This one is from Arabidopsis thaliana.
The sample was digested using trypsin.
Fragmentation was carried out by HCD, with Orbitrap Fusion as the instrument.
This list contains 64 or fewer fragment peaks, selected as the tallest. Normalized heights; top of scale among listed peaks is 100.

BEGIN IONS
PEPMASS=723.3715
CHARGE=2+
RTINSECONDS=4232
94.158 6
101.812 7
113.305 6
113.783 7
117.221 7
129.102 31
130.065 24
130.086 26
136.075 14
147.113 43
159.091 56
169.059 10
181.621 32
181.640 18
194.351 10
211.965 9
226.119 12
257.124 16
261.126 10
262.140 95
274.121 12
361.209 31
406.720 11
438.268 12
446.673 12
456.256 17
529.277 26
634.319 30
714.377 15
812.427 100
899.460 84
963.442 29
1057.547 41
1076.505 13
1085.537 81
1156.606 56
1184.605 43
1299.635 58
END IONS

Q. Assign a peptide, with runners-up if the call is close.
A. ALRDQLDSWVDK, 99%

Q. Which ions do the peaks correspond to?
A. {"y1+": 147.113, "y2+": 262.140, "y3+": 361.209, "y5+": 634.319, "b4+": 456.256, "b7+": 812.427, "b7++": 406.720, "b8+": 899.460, "b9+": 1085.537, "b10+": 1184.605, "b11+": 1299.635, "y1-H2O+": 129.102, "y1-NH3+": 130.086, "y4-H2O+": 529.277, "a9+": 1057.547, "a10+": 1156.606, "int. SW": 274.121, "imm W": 159.091}